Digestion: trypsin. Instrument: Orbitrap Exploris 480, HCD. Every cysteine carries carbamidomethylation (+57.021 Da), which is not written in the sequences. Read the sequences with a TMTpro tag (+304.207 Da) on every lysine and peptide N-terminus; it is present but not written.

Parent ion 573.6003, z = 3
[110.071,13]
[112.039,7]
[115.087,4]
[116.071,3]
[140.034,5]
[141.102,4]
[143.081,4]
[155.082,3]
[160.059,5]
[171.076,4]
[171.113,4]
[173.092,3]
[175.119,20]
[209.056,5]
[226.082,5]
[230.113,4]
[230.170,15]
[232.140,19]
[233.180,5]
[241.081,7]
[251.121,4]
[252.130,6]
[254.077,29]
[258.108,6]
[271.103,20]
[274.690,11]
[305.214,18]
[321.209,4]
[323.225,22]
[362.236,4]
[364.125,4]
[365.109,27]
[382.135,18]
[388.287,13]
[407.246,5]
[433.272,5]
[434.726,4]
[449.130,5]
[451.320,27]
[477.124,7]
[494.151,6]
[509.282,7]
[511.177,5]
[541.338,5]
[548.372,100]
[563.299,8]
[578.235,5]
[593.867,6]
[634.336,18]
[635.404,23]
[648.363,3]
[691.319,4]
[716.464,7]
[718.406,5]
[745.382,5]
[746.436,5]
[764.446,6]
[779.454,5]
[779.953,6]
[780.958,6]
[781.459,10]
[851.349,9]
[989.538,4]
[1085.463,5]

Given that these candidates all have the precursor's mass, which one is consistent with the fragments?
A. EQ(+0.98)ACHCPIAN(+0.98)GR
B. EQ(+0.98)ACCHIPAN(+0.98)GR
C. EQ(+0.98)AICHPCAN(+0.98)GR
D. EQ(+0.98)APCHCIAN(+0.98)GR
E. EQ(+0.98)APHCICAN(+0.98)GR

E, namely EQ(+0.98)APHCICAN(+0.98)GR. Per candidate, the matched b and y ions number 5 for A, 5 for B, 6 for C, 6 for D and 9 for E.

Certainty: secure
Peak labels: 110.071 (imm(H)), 175.119 (y1), 232.140 (y2), 305.214 (whole tag), 434.726 (b5 2+), 563.299 (b2), 578.235 (y5), 634.336 (b3), 691.319 (y6), 851.349 (y7), 1085.463 (y9)